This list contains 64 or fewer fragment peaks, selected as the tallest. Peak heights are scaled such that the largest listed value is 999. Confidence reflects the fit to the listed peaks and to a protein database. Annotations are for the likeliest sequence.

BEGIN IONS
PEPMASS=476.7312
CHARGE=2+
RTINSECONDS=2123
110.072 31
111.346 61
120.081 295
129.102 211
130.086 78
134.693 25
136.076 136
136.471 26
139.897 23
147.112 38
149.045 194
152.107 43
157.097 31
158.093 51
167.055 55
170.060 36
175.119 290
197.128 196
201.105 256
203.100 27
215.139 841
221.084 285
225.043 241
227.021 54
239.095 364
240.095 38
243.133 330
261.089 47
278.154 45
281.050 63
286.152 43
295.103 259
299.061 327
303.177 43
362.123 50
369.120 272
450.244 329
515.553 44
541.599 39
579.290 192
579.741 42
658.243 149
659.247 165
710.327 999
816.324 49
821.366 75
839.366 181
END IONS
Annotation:
175.12	y1+ +R
303.18	y2+ +Q
450.24	y3+ +F
579.29	y4+ +E
710.33	y5+ +M
839.37	y6+ +E
243.13	b2+ +LE
158.09	y1-NH3+
286.15	y2-NH3+
821.37	y6-H2O+
215.14	a2+
261.09	int(EM)
120.08	imm. F
Ranked matches:
* LEMEFQR (confidence 99%)
Theoretical neutral mass: 951.4484 Da; Mass error: -0.6 ppm; Cleavages seen: 6 of 6; Observed mass: 951.448 Da; Order not fixed by the main ion series: none

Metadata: Sample species: Homo sapiens. Digestion was done with trypsin. Fragmented by HCD.